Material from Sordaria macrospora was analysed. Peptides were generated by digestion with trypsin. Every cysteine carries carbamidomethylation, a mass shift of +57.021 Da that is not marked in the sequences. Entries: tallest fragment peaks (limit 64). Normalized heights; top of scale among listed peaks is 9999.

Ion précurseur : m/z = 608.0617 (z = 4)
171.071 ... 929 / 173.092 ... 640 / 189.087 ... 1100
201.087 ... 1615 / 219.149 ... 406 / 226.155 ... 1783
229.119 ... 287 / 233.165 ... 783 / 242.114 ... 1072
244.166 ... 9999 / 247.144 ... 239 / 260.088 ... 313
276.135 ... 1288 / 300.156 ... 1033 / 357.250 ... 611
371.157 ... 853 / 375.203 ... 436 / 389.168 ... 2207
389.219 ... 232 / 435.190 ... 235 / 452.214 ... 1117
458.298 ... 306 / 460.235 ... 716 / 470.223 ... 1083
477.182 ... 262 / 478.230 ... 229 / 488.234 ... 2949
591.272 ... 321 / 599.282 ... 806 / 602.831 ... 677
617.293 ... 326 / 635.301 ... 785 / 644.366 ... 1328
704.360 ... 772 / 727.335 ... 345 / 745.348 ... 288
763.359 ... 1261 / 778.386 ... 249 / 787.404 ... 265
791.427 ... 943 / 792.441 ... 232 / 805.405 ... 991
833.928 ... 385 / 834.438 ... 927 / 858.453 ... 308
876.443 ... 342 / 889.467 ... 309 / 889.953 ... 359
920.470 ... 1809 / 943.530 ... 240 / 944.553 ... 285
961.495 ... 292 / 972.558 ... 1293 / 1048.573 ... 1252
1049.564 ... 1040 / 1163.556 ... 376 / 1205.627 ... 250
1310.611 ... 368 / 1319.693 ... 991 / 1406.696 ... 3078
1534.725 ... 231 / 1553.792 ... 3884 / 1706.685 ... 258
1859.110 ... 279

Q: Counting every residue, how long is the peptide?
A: 22 residues.

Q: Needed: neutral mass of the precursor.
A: 2428.218 Da, from (m/z − 1.00728) × 4.

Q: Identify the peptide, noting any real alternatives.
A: STAEVFQLFSDGVKEFGETLPK [0.99]

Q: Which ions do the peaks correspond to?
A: y2 +PK 244.166, y3 +L 357.250, y4 +T 458.298, y6 +GE 644.366, y7 +F 791.427, y8 +E 920.470, y9 +K 1048.573, y11^2 +GV 602.831, y12 +D 1319.693, y13 +S 1406.696, y14 +F 1553.792, y15^2 +L 833.928, b2 +ST 189.087, b4 +AE 389.168, b5 +V 488.234, b6 +F 635.301, b7 +Q 763.359, b8 +L 876.443, y2-H2O 226.155, y16-NH3^2 889.467, b3-H2O 242.114, b4-H2O 371.157, b5-H2O 470.223, b6-H2O 617.293, b7-H2O 745.348, internal-TA 173.092, internal-AE 201.087, internal-VF-CO 219.149, internal-EV 229.119, internal-VF 247.144, internal-SDG 260.088, internal-FQ 276.135, internal-AEV 300.156, internal-VFQ 375.203, internal-FQL 389.219, internal-FGET 435.190

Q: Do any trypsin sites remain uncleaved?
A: missed=1; after K14.